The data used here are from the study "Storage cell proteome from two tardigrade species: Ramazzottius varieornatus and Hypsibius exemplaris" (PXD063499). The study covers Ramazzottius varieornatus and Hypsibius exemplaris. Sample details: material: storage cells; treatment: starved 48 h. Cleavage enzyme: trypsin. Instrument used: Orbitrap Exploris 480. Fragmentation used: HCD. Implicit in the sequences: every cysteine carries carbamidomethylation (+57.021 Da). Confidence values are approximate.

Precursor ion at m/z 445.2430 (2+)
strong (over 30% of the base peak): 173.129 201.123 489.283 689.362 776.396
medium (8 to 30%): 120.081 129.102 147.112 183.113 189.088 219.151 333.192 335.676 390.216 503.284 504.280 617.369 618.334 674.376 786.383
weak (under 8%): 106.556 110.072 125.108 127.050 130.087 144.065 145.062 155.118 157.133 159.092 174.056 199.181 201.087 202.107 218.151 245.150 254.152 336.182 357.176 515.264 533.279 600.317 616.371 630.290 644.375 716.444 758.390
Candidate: LSAEVGWK
Confidence: 99%
Could also be: nothing close
Formula: C41H64N10O12 | Intensity explained: 64% | Bonds covered: 6 of 7 | Residues whose order the peaks leave open: A3-E4
Peak identities: 129.10 = y1-H2O, 130.09 = y1-NH3, 147.11 = y1, 159.09 = W immonium, 173.13 = a2, 183.11 = b2-H2O, 201.09 = internal AE, 201.12 = b2, 254.15 = b3-H2O, 333.19 = y2, 336.18 = y6-H2O++, 357.18 = internal AEVG, 390.22 = y3, 489.28 = y4, 600.32 = y5-H2O, 689.36 = y6, 758.39 = y7-H2O, 776.40 = y7